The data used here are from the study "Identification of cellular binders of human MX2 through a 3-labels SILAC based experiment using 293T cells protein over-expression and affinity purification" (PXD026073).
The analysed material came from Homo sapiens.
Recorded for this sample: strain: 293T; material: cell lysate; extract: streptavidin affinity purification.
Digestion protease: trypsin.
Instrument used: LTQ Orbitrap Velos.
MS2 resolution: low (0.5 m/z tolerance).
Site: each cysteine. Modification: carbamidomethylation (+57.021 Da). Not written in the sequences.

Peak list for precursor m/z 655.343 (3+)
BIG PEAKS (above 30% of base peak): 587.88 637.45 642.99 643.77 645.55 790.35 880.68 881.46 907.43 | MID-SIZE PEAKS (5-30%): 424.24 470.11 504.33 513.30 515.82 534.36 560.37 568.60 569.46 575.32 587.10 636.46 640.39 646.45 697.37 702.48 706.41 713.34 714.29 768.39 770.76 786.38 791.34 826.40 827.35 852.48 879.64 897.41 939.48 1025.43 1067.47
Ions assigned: y4 424.24, y6 +SE 640.39, y7 +Q 768.39, y8 +E 897.41, y9 +Q 1025.43, y9^2+ 513.30, b5 713.34, b6 +L 826.40, b7 +L 939.48, b8 +Q 1067.47, b8^2+ 534.36, b11^2+ +EQS 706.41, b12^2+ +E 770.76, b15^2+ +TAT 907.43, y9-H2O^2+ 504.33, b11-H2O^2+ 697.37
Hits:
#1 NR[Label:13C(6)]YSWLLQEQSETATK[Label:2H(4)] - 0.99
Formula: C79[13C]6H128[2H]4N24O29 | Matched intensity: 27% | Bond coverage: 9 of 15 | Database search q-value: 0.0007 | Species: Homo sapiens | Neutral mass: 1963.007 Da